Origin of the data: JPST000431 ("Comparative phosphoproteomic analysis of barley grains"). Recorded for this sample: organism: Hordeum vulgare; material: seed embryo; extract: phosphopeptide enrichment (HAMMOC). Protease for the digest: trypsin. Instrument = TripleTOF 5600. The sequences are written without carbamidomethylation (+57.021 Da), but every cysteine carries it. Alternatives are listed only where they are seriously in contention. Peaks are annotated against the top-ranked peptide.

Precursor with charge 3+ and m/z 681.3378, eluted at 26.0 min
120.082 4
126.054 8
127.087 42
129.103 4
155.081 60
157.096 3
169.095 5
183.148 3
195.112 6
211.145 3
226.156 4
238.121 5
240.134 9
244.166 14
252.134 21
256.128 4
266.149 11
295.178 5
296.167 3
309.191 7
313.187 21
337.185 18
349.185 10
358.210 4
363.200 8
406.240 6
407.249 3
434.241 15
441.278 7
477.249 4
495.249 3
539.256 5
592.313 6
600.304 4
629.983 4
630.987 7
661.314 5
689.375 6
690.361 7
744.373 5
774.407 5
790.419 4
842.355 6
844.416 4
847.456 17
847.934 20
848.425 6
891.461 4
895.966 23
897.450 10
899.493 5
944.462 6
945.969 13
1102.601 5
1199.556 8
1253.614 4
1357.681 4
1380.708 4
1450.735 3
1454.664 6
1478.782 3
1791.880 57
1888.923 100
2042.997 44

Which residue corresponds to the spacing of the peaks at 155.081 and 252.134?
Subtraction gives 97.053, which matches the residue mass of proline (P) (97.053).

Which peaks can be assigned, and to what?
y2 +PK: 244.166
y4 +KS(ph): 539.256
y7 +STD: 842.355
y10 +PLF: 1199.556
y13 +PSA: 1454.664
y18^2: 944.462
b2 +GP: 155.081
b3 +P: 252.134
b4 +P: 349.185
y1-H2O: 129.103
y2-H2O: 226.156
y3-H3PO4: 313.187
y3-H3PO4^2: 157.096
y4-H3PO4: 441.278
y7-H3PO4: 744.373
y8-H3PO4: 891.461
a2: 127.087
internal-PAA: 240.134
internal-APS: 256.128
internal-PPA: 266.149
internal-PPAA: 337.185
internal-PLF: 358.210
internal-PPPA: 363.200
internal-PLFSTD: 661.314
imm. F: 120.082

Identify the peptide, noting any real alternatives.
- GPPPPAAPSAPLFSTDKS(ph)PK 99%

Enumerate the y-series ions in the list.
y2, y4, y7, y10, y13 and y18.

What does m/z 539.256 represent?
m/z 539.256 is assigned as y4, that is, the last 4 residues (KSPK), charge 1+.

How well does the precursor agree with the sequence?
We calculate m/z 681.3380, so the error is -0.3 ppm.

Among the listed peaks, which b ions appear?
b2, b3 and b4.